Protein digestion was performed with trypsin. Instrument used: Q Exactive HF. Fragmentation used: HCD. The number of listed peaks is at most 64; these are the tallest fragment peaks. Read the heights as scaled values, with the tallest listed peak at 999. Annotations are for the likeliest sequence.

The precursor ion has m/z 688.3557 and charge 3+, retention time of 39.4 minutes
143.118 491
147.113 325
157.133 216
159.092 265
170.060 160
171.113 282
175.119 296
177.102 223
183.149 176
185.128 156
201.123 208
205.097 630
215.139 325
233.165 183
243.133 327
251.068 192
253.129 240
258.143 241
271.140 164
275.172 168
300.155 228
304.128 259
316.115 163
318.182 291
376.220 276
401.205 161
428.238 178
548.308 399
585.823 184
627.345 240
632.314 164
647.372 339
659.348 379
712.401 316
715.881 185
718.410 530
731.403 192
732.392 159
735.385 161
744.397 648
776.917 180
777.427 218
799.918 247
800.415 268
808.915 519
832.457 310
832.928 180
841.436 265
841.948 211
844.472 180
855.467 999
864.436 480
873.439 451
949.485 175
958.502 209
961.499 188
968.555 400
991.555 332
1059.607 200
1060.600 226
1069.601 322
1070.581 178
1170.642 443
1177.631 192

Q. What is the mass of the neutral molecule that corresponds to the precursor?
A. 2062.045 Da = 3 × (m/z − 1.00728).

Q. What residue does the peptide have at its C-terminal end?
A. K, that is, lysine.

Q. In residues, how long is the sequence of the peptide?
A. Length: 19 residues.

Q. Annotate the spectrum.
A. y1 +K at 147.11, y2 +Q at 275.17, y3 +T at 376.22, y5 +TA at 548.31, y6 +V at 647.37, y7 +A at 718.41, y8 +H at 855.47, y8^2+ at 428.24, y9 +I at 968.56, y10 +T at 1069.60, y11 +T at 1170.64, y11^2+ at 585.82, y12^2+ +M(+15.99) at 659.35, y13^2+ +L at 715.88, y14^2+ +G at 744.40, y16^2+ +EE at 873.44, y18^2+ +GI at 958.50, b2 +FG at 205.10, b3 +I at 318.18, y2-NH3 at 258.14, y12-CH4SO^2+ at 627.35, y14-CH4SO^2+ at 712.40, y14-H2O^2+ at 735.39, y15-H2O^2+ at 799.92, y15-NH3^2+ at 800.42, y16-CH4SO^2+ at 841.44, y16-H2O^2+ at 864.44, y18-H2O^2+ at 949.49, a2 at 177.10, int(GI-CO) at 143.12, int(GI) at 171.11, int(VT) at 201.12, int(TI) at 215.14, int(IE) at 243.13, int(GIE) at 300.16, int(EEG) at 316.12

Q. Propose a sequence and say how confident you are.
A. FGIEEGLM(+15.99)TTIHAVTATQK (99%)

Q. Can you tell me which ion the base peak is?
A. The peak at m/z 855.467 belongs to y8, i.e. the last 8 residues (HAVTATQK), charge 1+.

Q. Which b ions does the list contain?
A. b2 and b3.